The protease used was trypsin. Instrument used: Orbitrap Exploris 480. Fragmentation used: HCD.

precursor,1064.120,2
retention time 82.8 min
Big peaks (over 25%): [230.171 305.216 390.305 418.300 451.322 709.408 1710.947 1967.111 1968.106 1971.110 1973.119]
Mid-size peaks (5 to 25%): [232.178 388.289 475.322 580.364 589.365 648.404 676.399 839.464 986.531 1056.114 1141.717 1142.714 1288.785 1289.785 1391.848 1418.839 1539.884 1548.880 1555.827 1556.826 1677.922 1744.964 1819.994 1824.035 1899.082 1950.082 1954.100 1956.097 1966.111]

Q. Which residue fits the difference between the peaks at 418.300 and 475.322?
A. The two peaks differ by 57.022; this matches glycine (G), residue mass 57.021.

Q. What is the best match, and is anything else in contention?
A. (+304.21)-IGNSYFK(+304.21)EEK(+304.21)
Est. probability: 0.99

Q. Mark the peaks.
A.
  305.216 intact tag
  418.300 b1
  451.322 y1
  390.305 a1
  709.408 y3
  839.464 b5
  580.364 y2
  1142.714 y4 isotope
  589.365 b3
  676.399 b4
  1141.717 y4
  1418.839 b7
  986.531 b6
  648.404 a4
  475.322 b2
  1288.785 y5

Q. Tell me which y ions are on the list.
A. y1, y2, y3, y4 and y5.

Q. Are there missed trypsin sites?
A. It contains 1, located after K7.